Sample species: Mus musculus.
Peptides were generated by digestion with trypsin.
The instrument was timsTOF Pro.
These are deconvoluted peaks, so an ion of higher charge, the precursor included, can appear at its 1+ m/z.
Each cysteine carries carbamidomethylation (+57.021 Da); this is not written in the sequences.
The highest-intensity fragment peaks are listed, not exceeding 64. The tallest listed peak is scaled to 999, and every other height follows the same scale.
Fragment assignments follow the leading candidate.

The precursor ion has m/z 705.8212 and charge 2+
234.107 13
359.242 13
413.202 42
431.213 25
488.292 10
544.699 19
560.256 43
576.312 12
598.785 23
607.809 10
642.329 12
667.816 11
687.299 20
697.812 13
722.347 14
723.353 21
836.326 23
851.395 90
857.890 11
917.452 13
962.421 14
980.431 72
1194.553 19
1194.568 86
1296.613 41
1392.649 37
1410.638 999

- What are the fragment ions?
  - y3, 359.242
- b3-H2O, 413.202
- b3, 431.213
- y4, 488.292
- b4, 560.256
- y6, 722.347
- b6, 836.326
- y7, 851.395
- y8-H2O, 962.421
- y8, 980.431
- y9, 1194.568
- precursor, 1410.638

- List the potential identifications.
  DTK[hydroxyisobutyryl]EEM[Oxidation]SELAR - 0.90

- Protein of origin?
  Unconventional myosin-XVIIIa (Myo18a, Q9JMH9), residues 1878 to 1888.

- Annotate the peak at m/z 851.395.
  The signal at m/z 851.395 corresponds to y7, namely the last 7 residues (EMSELAR), charge 1+.

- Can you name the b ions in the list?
  b3, b4 and b6.

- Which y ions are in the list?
  y3, y4, y6, y7, y8 and y9.